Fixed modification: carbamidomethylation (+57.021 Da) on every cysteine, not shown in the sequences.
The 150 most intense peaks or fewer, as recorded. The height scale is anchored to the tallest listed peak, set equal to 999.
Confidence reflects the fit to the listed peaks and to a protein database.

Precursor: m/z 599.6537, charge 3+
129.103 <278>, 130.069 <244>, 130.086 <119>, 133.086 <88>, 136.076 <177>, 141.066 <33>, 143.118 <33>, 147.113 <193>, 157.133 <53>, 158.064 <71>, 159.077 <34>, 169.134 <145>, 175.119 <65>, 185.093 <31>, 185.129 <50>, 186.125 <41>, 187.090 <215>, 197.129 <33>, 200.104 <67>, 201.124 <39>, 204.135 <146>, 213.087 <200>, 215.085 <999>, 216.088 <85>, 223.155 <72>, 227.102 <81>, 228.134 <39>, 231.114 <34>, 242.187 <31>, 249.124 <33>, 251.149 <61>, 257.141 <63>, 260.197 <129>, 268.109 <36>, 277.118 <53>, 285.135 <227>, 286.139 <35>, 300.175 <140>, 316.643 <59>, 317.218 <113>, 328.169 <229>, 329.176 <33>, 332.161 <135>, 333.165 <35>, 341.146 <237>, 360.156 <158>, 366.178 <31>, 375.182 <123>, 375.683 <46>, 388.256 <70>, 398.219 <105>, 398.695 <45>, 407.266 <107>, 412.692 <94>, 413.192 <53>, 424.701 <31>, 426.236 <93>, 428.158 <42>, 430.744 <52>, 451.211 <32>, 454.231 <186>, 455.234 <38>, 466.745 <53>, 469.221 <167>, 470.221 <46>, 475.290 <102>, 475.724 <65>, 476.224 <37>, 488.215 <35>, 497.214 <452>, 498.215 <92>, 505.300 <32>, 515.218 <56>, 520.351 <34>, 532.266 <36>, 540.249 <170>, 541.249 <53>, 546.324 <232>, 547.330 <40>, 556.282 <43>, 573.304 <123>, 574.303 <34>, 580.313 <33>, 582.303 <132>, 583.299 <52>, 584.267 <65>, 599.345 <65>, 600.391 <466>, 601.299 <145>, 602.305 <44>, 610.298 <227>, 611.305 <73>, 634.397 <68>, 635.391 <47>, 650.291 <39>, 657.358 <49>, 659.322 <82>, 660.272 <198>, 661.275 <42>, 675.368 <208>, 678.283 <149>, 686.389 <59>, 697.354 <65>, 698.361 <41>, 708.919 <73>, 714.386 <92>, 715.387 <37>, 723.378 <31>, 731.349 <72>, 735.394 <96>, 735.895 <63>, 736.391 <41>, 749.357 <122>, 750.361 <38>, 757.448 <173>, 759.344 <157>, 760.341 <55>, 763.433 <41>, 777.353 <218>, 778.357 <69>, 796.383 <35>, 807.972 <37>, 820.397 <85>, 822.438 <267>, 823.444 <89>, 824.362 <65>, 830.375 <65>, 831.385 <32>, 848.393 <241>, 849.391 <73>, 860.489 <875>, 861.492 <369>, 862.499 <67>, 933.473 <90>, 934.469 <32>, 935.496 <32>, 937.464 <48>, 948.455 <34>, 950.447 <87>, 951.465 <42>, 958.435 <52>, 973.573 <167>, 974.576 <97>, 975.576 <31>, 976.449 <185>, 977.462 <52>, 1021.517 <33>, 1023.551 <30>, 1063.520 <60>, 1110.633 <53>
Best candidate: [+26.0157]-MGLPDFHIPENLFLK
Confidence: fairly high
Could also be: none in contention
Precursor error: +3.4 ppm; Matched intensity: 47%; Bonds covered: 13 of 14; From protein: Apolipoprotein B (APOB, A0A452SJS0); Measured neutral mass: 1795.939 Da
Assignments: 215.085 [b2] | 860.489 [y7] | 497.214 [PDFH internal] | 861.492 [y7 13C] | 129.103 [y1-H2O] | 130.069 [a1] | 341.146 [PEN internal] | 328.169 [b3] | 610.298 [PDFHI internal] | 187.090 [a2] | 147.113 [y1] | 454.231 [IPEN internal] | 540.249 [b5] | 973.573 [y8] | 360.156 [PDF internal] | 204.135 [y3++] | 601.299 [PENLF internal] | 300.175 [a3] | 260.197 [y2] | 130.086 [y1-NH3] | 407.266 [y3] | 398.219 [FHI internal] | 974.576 [y8 13C] | 735.394 [y12++] | 412.692 [b7++] | 498.215 [PDFH internal 13C] | 714.386 [PENLFL internal] | 216.088 [b2 13C] | 611.305 [PDFHI internal 13C] | 158.064 [b1] | 634.397 [y5] | 862.499 [y7 13C2] | 735.895 [y12++ 13C] | 413.192 [b7++ 13C] | 541.249 [b5 13C] | 1110.633 [y9] | 430.744 [y7++] | 937.464 [b8] | 602.305 [PENLF internal 13C] | 736.391 [y12++ 13C2] | 763.433 [y6] | 455.234 [IPEN internal 13C] | 715.387 [PENLFL internal 13C] | 520.351 [y4] | 329.176 [b3 13C] | 975.576 [y8 13C2] | 242.187 [y2-H2O]

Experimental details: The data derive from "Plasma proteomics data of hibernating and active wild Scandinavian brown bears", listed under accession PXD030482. Derived from Ursus arctos arctos. Conditions of this sample: material: blood plasma (EDTA); extract: 50K MWCO filter permeate. Peptides were produced with trypsin as the protease. Which instrument and fragmentation? Q Exactive HF and HCD.